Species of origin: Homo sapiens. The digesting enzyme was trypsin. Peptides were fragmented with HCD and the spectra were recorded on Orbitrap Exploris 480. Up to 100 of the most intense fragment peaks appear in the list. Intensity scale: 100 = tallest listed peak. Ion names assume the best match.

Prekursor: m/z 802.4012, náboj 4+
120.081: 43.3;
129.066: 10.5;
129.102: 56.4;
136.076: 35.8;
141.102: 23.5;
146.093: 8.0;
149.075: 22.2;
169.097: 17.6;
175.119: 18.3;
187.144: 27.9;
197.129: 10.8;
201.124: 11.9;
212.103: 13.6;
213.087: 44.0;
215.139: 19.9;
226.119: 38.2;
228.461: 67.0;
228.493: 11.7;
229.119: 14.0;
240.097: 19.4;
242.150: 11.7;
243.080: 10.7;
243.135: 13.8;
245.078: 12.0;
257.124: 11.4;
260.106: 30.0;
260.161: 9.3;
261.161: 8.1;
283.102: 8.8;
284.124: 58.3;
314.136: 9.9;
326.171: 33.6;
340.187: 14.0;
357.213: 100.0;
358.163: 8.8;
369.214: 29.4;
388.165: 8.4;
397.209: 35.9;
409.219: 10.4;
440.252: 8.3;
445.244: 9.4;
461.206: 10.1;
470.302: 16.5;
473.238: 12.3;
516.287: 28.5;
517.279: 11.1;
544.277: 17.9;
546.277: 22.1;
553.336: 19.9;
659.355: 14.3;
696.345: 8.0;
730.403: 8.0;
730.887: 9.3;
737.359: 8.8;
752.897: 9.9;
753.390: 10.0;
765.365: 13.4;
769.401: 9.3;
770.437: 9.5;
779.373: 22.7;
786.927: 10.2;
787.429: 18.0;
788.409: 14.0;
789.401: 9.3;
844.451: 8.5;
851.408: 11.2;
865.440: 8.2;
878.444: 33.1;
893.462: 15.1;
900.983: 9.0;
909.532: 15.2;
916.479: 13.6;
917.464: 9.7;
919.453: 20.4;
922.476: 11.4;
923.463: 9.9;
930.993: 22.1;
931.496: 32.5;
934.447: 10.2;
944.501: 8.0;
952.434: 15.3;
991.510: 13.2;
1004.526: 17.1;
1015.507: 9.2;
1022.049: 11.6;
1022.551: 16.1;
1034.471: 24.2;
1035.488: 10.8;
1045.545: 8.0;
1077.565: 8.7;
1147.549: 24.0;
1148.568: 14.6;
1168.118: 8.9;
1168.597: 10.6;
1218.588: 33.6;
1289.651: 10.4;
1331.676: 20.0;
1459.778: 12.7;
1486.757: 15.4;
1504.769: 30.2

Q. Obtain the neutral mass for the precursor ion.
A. With 1.00728 as the proton mass, (m/z − 1.00728) × 4 = 3205.576 Da.

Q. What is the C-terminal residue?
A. It is arginine (R).

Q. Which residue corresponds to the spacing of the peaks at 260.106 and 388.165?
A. The gap is 128.059, which matches glutamine (Q), residue mass 128.059.

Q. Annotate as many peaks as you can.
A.
ion	m/z
y1 +R	175.119
y3 +AY	409.219
y4 +H	546.277
y5 +I	659.355
y6 +E	788.409
y7 +M	919.453
y8 +D	1034.471
y9 +L	1147.549
y10 +A	1218.588
y11 +L	1331.676
y12 +K	1459.778
y12^2+	730.403
y13^2+ +I	786.927
y14^2+ +D	844.451
y15^2+ +L	900.983
y17^2+ +EL	1022.049
y21^2+	1289.651
b2 +MQ	260.106
b3 +Q	388.165
y18-NH3^2+	1077.565
b2-NH3	243.080
int. LDE	358.163
Imm-Y	136.076
y13^2+ M+1	787.429
y17^2+ M+1	1022.551

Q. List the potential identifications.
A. MQQQLDEYQELLDIKLALDMEIHAYR - very strong, 99%
Probably co-isolated: APDLFPTDFKFDTPVDKLPQL, 3+, precursor 802.09. Ions: b2 169.097, y2 260.161, b3 284.124, y3 357.213, b4 397.209, b5 544.277